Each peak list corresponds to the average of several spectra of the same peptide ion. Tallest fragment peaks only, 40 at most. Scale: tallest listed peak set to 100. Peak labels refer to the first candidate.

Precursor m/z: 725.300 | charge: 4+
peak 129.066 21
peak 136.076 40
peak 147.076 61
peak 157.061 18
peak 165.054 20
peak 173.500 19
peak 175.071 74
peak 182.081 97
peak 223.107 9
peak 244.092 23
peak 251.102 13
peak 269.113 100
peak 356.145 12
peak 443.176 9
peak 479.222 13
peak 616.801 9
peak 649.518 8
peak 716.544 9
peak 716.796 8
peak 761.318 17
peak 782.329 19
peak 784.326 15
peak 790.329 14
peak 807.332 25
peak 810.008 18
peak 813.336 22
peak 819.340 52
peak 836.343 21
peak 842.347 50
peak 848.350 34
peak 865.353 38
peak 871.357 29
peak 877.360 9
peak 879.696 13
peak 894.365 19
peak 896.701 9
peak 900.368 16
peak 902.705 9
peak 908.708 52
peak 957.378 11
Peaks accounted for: 182.081 y1 +Y | 269.113 y2 +S | 356.145 y3 +S | 443.176 y4 +S | 957.378 y19^2 | 879.696 y27^3 | 908.708 y28^3 +S | 175.071 b2 +SS | 819.340 b26^3 | 848.350 b27^3 +S | 877.360 b28^3 +S | 251.102 y2-H2O | 157.061 b2-H2O | 244.092 b3-H2O | 147.076 a2 | 136.076 Imm-Y
Likeliest peptide: SSSSGQHGSGLGESSGFGHHESSSGQSSSY, probability 0.60

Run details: The sample under study is from Homo sapiens. Peptide fragmentation: HCD.